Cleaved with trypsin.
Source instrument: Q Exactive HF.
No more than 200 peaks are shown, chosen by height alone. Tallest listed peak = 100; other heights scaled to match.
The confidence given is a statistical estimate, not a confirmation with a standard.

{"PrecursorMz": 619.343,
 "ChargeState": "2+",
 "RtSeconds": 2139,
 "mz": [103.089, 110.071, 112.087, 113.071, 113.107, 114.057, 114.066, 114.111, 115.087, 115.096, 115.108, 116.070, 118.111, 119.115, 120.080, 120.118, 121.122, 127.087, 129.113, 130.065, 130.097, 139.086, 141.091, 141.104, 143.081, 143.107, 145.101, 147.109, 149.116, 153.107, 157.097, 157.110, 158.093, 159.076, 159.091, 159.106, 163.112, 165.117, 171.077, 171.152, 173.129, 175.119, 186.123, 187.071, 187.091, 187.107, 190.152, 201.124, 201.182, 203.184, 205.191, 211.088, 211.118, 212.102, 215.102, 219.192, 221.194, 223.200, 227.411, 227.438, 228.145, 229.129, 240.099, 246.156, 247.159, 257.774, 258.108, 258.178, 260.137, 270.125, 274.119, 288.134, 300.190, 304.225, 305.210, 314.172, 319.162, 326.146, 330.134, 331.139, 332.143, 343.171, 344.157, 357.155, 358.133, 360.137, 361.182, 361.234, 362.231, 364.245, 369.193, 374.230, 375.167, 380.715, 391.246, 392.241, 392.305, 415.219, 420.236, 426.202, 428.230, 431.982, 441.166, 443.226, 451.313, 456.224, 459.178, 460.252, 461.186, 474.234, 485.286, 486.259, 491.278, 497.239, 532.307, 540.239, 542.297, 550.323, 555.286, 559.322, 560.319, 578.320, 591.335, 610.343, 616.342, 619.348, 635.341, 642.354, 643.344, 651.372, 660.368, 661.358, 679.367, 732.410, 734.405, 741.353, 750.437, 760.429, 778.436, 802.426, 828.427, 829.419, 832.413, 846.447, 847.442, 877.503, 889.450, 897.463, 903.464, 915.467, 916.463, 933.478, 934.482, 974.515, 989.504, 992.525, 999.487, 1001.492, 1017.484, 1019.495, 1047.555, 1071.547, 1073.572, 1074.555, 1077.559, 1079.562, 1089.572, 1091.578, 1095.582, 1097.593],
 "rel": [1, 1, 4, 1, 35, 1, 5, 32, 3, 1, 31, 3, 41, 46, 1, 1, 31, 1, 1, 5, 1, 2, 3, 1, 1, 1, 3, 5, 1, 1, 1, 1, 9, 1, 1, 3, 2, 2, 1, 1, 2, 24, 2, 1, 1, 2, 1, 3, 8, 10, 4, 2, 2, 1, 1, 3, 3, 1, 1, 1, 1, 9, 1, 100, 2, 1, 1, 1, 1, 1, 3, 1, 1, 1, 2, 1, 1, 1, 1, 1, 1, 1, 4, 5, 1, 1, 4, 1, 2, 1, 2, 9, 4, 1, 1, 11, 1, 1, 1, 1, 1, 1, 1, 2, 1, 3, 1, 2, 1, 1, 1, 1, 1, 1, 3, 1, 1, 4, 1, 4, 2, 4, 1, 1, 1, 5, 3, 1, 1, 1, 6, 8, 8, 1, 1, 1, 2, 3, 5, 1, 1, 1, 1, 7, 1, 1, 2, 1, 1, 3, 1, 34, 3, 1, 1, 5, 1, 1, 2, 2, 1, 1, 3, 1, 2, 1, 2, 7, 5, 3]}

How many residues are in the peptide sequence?
8 amino acid residues.

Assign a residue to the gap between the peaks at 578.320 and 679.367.
They sit 101.047 apart, and that matches threonine (T) (residue mass 101.048).

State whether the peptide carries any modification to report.
Yes. Modification(s): an iTRAQ 8-plex tag on the N-terminus.

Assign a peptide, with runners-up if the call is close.
[+304.2054]-SWTVVDAR, probability 99%

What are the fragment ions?
- immonium R-NH3, 112.087
- reporter, 113.107
- reporter, 114.111
- reporter, 115.108
- reporter, 118.111
- reporter, 119.115
- reporter, 120.118
- reporter, 121.122
- immonium R, 129.113
- y1-H2O, 157.110
- y1-NH3, 158.093
- internal-DA-CO, 159.076
- immonium W, 159.091
- internal-TV-CO, 173.129
- y1, 175.119
- internal-DA, 187.071
- internal-VD-CO, 187.107
- internal-TV, 201.124
- internal-VD, 215.102
- y2-H2O, 228.145
- y2-NH3, 229.129
- y2, 246.156
- y2 13C, 247.159
- internal-WT-CO, 260.137
- internal-WT-H2O, 270.125
- internal-WT, 288.134
- internal-TVV, 300.190
- intact tag, 305.210
- internal-VVD, 314.172
- y3-H2O, 343.171
- y3-NH3, 344.157
- y3, 361.182
- a1, 364.245
- b1, 392.241
- y7-NH3++, 415.219
- y4-NH3, 443.226
- y4, 460.252
- y5-NH3, 542.297
- a2, 550.323
- y5, 559.322
- b2, 578.320
- parent-H2O++, 610.343
- parent++, 619.348
- y6-H2O, 642.354
- y6-NH3, 643.344
- a3, 651.372
- y6, 660.368
- b3-H2O, 661.358
- b3, 679.367
- b4-H2O, 760.429
- b4, 778.436
- y7-H2O, 828.427
- y7-NH3, 829.419
- y7, 846.447
- b5, 877.503
- b6-H2O, 974.515
- b6, 992.525

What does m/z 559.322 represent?
m/z 559.322 is labelled y5, which refers to the last 5 residues (VVDAR), charge 1+.

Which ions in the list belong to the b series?
b1, b2, b3, b4, b5 and b6.

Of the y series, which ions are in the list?
y1, y2, y3, y4, y5, y6 and y7.